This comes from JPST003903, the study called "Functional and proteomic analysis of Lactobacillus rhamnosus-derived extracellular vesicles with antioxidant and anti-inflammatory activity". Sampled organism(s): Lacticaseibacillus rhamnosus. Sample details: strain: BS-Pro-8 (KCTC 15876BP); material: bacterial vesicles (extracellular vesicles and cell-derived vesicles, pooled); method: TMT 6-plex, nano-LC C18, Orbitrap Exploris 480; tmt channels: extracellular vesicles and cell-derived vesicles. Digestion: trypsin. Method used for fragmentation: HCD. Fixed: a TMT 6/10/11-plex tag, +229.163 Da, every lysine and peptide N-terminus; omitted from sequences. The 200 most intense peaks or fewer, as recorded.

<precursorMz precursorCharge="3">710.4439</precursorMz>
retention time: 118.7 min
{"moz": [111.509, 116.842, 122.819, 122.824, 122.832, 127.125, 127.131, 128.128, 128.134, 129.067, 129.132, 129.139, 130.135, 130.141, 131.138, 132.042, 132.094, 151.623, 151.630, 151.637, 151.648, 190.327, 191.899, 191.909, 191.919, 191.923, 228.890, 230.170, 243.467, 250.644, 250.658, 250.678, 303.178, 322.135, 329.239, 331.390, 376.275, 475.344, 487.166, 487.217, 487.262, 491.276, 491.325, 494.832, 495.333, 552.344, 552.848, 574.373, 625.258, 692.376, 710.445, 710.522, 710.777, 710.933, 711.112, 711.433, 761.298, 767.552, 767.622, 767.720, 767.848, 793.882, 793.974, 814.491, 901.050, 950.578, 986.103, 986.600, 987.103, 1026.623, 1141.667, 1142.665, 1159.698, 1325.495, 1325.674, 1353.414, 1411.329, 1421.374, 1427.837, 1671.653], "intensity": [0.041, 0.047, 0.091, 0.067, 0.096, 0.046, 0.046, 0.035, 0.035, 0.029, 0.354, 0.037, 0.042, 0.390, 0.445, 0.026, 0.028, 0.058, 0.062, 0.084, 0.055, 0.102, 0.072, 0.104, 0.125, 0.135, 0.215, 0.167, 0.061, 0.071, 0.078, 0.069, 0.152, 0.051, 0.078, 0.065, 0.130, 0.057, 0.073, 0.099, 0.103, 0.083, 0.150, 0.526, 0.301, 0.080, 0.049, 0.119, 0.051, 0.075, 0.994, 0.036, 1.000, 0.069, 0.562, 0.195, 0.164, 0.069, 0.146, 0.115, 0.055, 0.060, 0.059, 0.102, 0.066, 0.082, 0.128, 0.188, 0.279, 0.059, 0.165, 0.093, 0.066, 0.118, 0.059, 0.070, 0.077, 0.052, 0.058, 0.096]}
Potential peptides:
1) VLTGVDLVDGKPTK 99%
PTMs: only the fixed ones; Precursor mass error: +1.1 ppm; Share of listed intensity explained: 55%; Residues the ladder does not order: L2-T3, G4-D6, L7-V8, G10-K11, P12-T13
Fragment matches: {"376.275": "y1", "574.373": "y3", "494.832": "y5++", "552.344": "y6++", "793.974": "y11++", "901.050": "y13++", "329.239": "b1", "814.491": "b6", "1026.623": "b8", "1141.667": "b9", "710.445": "parent+++", "230.170": "cleaved tag", "127.125": "reporter", "127.131": "reporter", "128.128": "reporter", "128.134": "reporter", "129.132": "reporter", "129.139": "reporter", "130.135": "reporter", "130.141": "reporter", "131.138": "reporter", "495.333": "y5++ iso1", "552.848": "y6++ iso1", "710.777": "parent+++ iso1", "711.112": "parent+++ iso2", "1142.665": "b9 iso1"}